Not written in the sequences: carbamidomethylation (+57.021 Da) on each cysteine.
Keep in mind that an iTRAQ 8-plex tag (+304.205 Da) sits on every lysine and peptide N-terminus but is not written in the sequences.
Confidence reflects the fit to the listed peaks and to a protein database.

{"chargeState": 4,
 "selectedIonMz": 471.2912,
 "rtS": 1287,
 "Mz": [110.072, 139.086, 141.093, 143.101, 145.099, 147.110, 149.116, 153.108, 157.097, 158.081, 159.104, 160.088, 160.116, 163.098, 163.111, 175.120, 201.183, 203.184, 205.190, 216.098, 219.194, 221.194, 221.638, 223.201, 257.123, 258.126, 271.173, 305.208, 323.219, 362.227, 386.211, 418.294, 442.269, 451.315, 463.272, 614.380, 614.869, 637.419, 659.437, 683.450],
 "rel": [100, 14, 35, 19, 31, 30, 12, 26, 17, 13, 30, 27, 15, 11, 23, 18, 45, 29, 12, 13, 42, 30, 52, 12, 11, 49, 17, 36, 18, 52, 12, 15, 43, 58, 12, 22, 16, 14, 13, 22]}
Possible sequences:
1) HVLTDKEK - 95%
Molecular formula: C63[13C]21H144N21[15N]3O23 | Precursor mass error: -5.0 ppm | Bond coverage: 4 of 7 | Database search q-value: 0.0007
Peak annotations:
y1+: 451.315
y5++: 614.869
b1+: 442.269
b1++: 221.638
b2++: 271.173
imm. H: 110.072

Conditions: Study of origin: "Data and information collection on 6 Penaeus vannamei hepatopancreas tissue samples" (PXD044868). The sample was obtained from Penaeus vannamei. Conditions of this sample: material: hepatopancreas; treatment: white spot syndrome virus infection; time: 12 h post infection. The peptides result from digestion with trypsin. MS instrument: Q Exactive HF.